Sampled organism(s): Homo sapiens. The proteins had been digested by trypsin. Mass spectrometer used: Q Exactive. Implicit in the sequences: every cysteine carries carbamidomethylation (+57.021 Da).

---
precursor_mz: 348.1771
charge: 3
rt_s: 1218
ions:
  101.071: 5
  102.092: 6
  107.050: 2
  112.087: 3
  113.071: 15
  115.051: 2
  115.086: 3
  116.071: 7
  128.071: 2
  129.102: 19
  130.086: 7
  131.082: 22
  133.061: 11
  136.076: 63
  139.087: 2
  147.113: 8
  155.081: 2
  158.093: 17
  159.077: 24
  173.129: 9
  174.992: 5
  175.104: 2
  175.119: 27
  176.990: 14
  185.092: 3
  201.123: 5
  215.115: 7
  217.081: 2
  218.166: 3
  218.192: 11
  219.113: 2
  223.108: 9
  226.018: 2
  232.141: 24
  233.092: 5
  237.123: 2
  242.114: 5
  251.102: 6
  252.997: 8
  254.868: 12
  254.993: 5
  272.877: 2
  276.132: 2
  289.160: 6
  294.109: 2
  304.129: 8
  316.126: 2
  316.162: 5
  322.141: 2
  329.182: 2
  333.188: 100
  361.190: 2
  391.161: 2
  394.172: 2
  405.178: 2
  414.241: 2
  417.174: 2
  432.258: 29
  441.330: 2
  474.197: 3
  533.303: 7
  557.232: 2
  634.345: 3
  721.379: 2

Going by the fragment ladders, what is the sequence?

A precursor at m/z 348.1771 with charge 3+ means a neutral mass of 1041.509 Da.

Reading from the C-terminal end, the y series starts at water plus a proton (19.018):
y1 175.119: +156.101 = R
y2 232.141: +57.022 = G
y3 333.188: +101.047 = T
y4 432.258: +99.070 = V
y5 533.303: +101.045 = T
y6 634.345: +101.042 = T
y7 721.379: +87.034 = S
From the last y ion up to MH+: 321.14 = a stretch that the mass alone does not identify

b ions: N-terminus first, starting mass one proton (1.007):
b2 159.077: +158.070 = possibly A + S, or G + T (order not shown)
b3 322.141: +163.064 = Y

Sequence with mass gaps: (158.070 Da)YSTTVTGR.

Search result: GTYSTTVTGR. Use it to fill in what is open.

158.070 = GT (calculated 158.069)
Whole peptide: calculated 1041.509 Da, measured 1041.509.

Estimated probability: 0.99
Ions assigned: Imm-R-NH3 112.09, a(2) 131.08, Imm-Y 136.08, y(1)-NH3 158.09, b(2) 159.08, internal TV-CO 173.13, y(1) 175.12, internal TV 201.12, y(2)-NH3 215.12, internal YS-CO 223.11, y(2) 232.14, internal YS-H2O 233.09, internal YS 251.10, b(3)-H2O 304.13, y(3)-NH3 316.16, b(3) 322.14, y(3) 333.19, y(7)++ 361.19, b(4)-H2O 391.16, y(4)-H2O 414.24, y(4) 432.26, y(5) 533.30, y(6) 634.35, y(7) 721.38